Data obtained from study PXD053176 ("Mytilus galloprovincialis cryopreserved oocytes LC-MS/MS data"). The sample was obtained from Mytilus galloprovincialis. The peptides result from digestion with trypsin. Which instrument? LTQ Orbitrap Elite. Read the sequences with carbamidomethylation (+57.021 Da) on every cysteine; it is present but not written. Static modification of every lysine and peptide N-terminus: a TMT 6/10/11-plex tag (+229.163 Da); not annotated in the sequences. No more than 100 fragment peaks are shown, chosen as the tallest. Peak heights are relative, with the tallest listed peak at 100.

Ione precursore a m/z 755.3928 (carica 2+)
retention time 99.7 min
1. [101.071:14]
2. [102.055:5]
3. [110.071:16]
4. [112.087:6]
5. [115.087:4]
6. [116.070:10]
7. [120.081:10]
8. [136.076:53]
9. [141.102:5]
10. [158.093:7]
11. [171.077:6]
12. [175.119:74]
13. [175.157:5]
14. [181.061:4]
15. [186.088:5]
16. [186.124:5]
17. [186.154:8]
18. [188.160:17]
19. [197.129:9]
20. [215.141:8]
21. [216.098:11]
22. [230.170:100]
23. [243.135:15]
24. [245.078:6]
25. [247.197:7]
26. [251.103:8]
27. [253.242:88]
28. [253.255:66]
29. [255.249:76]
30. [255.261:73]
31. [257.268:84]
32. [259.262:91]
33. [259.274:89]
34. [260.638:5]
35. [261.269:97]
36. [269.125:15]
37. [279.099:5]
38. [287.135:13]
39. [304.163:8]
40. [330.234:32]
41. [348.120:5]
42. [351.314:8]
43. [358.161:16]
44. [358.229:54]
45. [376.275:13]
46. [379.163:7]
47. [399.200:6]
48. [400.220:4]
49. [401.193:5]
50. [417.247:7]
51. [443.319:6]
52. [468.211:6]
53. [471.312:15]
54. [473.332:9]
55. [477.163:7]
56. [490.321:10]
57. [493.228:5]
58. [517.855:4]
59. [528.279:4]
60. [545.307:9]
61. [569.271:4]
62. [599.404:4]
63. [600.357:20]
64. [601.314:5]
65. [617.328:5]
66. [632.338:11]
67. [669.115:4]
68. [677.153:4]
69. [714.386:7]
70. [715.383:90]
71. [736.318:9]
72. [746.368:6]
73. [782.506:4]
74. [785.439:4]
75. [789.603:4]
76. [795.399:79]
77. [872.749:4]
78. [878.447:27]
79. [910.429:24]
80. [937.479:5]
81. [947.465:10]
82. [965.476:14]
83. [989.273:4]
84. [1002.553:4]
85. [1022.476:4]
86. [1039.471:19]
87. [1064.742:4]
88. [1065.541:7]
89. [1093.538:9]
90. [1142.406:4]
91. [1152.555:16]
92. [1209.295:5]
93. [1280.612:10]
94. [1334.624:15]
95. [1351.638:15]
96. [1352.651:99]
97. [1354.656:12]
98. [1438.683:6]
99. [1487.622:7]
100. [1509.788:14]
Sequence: QLEDYSQLER
Reliability: 0.99
Chemical formula: C62[13C]4H105N16[15N]O23 | Explained intensity: 39% | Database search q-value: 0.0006 | Protein's organism: Mytilus galloprovincialis | Order not shown by the fragments: none
Peaks accounted for:
imm. Q	101.071
imm. E	102.055
imm. R-NH3	112.087
imm. Y	136.076
y1-NH3	158.093
y1	175.119
cleaved tag	230.170
y2-NH3	287.135
y2	304.163
a1	330.234
internal LED	358.161
b1	358.229
internal YSQ	379.163
y3-NH3	400.220
y3	417.247
a2	443.319
b2	471.312
y4-NH3	528.279
y4	545.307
b3	600.357
y5	632.338
b4	715.383
y6	795.399
b5	878.447
y7	910.429
a6	937.479
b6-H2O	947.465
b6	965.476
y8	1039.471
a7	1065.541
b7	1093.538
y9	1152.555